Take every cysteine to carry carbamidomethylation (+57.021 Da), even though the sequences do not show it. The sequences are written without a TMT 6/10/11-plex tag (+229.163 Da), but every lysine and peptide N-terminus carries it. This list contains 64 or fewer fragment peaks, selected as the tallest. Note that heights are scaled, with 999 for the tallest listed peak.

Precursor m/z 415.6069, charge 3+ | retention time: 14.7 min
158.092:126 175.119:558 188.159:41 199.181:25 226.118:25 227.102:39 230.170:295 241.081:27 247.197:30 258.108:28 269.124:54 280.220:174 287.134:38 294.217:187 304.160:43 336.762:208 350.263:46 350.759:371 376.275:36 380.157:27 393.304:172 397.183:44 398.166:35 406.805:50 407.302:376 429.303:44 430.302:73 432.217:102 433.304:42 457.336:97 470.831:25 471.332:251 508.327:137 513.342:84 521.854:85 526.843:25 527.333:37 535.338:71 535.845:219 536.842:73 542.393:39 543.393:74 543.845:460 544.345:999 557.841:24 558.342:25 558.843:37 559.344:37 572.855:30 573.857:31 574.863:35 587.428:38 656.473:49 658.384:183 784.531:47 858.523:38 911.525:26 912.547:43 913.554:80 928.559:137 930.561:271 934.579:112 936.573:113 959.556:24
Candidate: KLGALER
Confidence: more likely than not
Close rivals: n/a
Observed mass: 1243.799 Da
Peak identities:
| m/z | ion |
|---|---|
| 158.092 | y1-NH3 |
| 175.119 | y1 |
| 230.170 | whole tag |
| 287.134 | y2-NH3 |
| 294.217 | b1 2+ |
| 304.160 | y2 |
| 350.759 | b2 2+ |
| 471.332 | b5 2+ |
| 526.843 | b6-H2O 2+ |
| 527.333 | b6-NH3 2+ |
| 535.845 | b6 2+ |
| 587.428 | b1 |
| 658.384 | y6 |

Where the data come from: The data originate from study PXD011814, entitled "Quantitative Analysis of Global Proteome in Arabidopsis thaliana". The material is from Arabidopsis thaliana. The sample: material: seedling. Protease: trypsin. Instrument and fragmentation method: Q Exactive, HCD.